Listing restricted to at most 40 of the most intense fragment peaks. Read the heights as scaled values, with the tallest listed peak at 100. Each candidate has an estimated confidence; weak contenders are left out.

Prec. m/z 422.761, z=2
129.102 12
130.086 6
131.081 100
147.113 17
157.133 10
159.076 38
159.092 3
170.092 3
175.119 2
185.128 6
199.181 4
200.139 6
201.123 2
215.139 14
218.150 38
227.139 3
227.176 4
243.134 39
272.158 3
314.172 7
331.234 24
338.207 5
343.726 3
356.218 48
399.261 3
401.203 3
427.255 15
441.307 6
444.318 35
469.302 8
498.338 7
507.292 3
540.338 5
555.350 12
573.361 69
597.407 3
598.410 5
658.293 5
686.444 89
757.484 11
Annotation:
147.113	y1
218.150	y2
331.234	y3
444.318	y4
573.361	y5
686.444	y6
343.726	y6++
757.484	y7
159.076	b2
272.158	b3
401.203	b4
129.102	y1-H2O
130.086	y1-NH3
200.139	y2-H2O
201.123	y2-NH3
555.350	y5-H2O
131.081	a2
157.133	int AL-CO
185.128	int AL
199.181	int LI-CO
215.139	int LE-CO
227.176	int LI
243.134	int LE
314.172	int ALE
338.207	int LEL-H2O
356.218	int LEL
427.255	int ALEL
469.302	int LELI
Interpretation: SALELIAK, 99%
Monoisotopic mass: 843.5066 Da
Intensity explained: 93%
Bond coverage: 7 of 7
Stretches of unproven order: none

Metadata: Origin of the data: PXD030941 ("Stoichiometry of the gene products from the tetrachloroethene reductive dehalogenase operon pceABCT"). Proteolysis was carried out with trypsin. Acquisition instrument: Orbitrap Exploris 480.